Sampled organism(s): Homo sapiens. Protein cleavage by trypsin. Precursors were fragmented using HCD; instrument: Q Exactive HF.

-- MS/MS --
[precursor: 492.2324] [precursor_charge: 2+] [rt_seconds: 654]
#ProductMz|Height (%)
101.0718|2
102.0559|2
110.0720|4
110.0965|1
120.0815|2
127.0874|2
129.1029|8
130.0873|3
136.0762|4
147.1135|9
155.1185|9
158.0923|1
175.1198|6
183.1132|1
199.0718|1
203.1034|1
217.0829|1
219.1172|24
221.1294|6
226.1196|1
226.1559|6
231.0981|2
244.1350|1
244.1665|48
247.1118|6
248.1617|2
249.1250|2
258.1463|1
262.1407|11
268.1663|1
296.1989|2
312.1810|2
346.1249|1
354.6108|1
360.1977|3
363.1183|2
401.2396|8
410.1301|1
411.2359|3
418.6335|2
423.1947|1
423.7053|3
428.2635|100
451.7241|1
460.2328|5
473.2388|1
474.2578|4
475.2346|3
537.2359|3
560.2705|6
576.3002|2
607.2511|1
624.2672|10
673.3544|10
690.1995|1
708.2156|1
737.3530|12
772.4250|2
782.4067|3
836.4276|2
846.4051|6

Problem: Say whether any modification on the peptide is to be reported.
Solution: Yes (oxidation on M1 and oxidation on M6).

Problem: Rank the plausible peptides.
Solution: M(+15.99)VLSNM(+15.99)EK (confident, 99%)

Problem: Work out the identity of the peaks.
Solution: imm E (102.0559) | y1-H2O (129.1029) | y1-NH3 (130.0873) | y1 (147.1135) | b2-CH4SO (183.1132) | a2 (219.1172) | b2 (247.1118) | y2-H2O (258.1463) | b3-CH4SO (296.1989) | b3 (360.1977) | y3 (423.1947) | precursor-CH4SO^2 (460.2328) | y4-CH4SO (473.2388) | y4 (537.2359) | y5-CH4SO (560.2705) | y5 (624.2672) | y6-CH4SO (673.3544) | y6 (737.3530) | y7-CH4SO (772.4250) | y7 (836.4276)